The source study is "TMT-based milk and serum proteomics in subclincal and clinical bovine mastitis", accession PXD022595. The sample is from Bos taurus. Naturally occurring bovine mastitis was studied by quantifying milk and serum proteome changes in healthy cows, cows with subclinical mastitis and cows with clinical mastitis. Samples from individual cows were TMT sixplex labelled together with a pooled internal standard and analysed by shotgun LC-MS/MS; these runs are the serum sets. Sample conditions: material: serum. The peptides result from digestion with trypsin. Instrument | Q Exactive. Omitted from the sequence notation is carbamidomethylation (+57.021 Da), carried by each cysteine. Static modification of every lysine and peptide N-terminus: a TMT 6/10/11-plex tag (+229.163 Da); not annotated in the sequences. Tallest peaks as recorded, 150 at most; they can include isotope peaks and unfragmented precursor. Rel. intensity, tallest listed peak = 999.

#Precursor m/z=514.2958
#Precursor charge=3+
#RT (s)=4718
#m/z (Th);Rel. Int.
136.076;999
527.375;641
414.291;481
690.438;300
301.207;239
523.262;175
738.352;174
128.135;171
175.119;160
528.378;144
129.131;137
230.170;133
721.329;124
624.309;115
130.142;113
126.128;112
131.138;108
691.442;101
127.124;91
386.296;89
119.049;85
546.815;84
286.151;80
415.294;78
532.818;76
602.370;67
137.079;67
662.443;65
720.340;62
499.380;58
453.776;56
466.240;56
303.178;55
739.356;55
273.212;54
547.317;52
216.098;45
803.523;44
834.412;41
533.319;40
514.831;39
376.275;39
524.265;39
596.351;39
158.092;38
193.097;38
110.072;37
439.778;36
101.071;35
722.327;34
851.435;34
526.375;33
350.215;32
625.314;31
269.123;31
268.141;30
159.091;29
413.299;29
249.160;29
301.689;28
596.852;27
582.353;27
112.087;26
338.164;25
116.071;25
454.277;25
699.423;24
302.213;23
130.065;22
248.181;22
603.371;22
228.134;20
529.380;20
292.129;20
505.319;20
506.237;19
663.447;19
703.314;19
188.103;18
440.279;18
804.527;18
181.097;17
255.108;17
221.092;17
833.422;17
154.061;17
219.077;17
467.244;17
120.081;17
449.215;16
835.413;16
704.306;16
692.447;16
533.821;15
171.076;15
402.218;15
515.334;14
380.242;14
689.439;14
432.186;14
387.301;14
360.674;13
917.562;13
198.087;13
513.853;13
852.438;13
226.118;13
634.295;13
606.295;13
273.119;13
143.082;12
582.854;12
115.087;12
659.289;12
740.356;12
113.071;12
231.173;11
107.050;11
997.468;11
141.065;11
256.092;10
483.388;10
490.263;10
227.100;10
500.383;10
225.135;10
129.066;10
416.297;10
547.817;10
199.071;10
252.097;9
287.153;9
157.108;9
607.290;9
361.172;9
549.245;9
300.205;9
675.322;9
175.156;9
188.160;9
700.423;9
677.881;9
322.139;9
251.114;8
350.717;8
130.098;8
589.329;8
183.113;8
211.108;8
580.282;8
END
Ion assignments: y1 (175.119) | y2 (303.178) | y3 (466.240) | y4 (523.262) | y5 (624.309) | y6 (738.352) | y7 (851.435) | b1 (301.207) | b2 (414.291) | b3 (527.375) | b4 (690.438) | b5 (803.523) | b6 (917.562) | y1-H2O (157.108) | y1-NH3 (158.092) | y2-NH3 (286.151) | y3-NH3 (449.215) | y4-NH3 (506.237) | y5-H2O (606.295) | y6-H2O (720.340) | y6-NH3 (721.329) | y6-H2O 2+ (360.674) | y7-H2O (833.422) | y7-NH3 (834.412) | y8-NH3 (997.468) | a1 (273.212) | a2 (386.296) | a3 (499.380) | a4 (662.443) | int(NT-CO) (188.103) | int(GY-CO) (193.097) | int(NT-H2O) (198.087) | int(NT) (216.098) | int(GY) (221.092) | int(LN) (228.134) | int(NTG-H2O) (255.108) | int(NTG) (273.119) | int(YQ) (292.129) | int(TGY) (322.139) | imm(Q) (101.071) | imm(R-NH3) (112.087) | imm(Y) (136.076) | whole tag (230.170) | reporter ion (126.128) | reporter ion (127.124) | reporter ion (128.135) | reporter ion (129.131) | reporter ion (130.142) | reporter ion (131.138) | imm(Y) M+1 (137.079) | whole tag M+1 (231.173) | y2-NH3 M+1 (287.153) | b1 M+1 (302.213) | y6-H2O 2+ M+1 (361.172) | a2 M+1 (387.301) | b2 M+1 (415.294) | b2 M+2 (416.297) | y3 M+1 (467.244) | a3 M+1 (500.383) | y4 M+1 (524.265) | b3 M+1 (528.378) | b3 M+2 (529.380) | y5 M+1 (625.314) | a4 M+1 (663.447) | b4 M+1 (691.442) | b4 M+2 (692.447) | y6-NH3 M+1 (722.327) | y6 M+1 (739.356) | y6 M+2 (740.356) | b5 M+1 (804.527) | y7-NH3 M+1 (835.413) | y7 M+1 (852.438)
Potential peptides: {"AILYLNTGYQR": 0.99}
PTMs: only the fixed ones
Chemical formula: C68[13C]4H114N17[15N]O19
Calculated mass: 1539.8612 Da
Mass error: +2.8 ppm
Intensity explained: 78%
Cleavages seen: 10 of 10
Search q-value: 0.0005
Source protein: Alpha-2-macroglobulin (A2M, Q7SIH1)
Species: Bos taurus
Measured neutral mass: 1539.866 Da
Residues the ladder does not order: none